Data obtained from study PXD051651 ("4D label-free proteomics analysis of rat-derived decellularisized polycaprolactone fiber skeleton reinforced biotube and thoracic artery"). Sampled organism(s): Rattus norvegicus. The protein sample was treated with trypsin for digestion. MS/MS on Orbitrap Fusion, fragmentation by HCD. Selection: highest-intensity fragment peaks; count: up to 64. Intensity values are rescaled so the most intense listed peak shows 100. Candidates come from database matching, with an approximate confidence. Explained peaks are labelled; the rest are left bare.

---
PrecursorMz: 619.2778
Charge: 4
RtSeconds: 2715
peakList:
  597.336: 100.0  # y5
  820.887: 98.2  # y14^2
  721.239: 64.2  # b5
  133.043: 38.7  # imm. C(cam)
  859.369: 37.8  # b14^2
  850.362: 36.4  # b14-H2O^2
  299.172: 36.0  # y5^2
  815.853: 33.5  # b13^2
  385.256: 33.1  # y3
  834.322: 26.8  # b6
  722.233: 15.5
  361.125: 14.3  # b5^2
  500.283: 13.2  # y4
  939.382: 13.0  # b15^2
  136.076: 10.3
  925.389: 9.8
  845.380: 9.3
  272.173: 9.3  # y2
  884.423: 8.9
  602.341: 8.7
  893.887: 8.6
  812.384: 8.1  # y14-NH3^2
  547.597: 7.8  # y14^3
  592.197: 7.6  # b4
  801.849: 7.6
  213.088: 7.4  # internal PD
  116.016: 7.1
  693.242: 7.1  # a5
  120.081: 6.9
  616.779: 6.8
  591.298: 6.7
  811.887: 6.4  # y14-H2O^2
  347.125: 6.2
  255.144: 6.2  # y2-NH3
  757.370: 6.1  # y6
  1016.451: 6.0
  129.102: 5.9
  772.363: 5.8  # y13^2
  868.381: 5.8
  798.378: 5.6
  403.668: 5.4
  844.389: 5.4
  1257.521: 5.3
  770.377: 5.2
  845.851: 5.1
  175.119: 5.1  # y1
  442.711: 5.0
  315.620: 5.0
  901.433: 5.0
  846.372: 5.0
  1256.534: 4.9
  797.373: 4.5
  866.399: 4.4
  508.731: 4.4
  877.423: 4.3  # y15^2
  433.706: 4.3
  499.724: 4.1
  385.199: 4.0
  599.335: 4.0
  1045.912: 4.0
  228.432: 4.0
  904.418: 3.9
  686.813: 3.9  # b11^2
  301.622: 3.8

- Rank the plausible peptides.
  {"DRC[Carbamidomethyl]C[Carbamidomethyl]ELPGLRDEESC[Carbamidomethyl]PDLPR": "confident"}

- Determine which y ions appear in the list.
  y1, y2, y3, y4, y5, y6, y13, y14 and y15.

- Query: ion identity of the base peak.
  m/z 597.336 is labelled y5, which refers to the last 5 residues (PDLPR), charge 1+.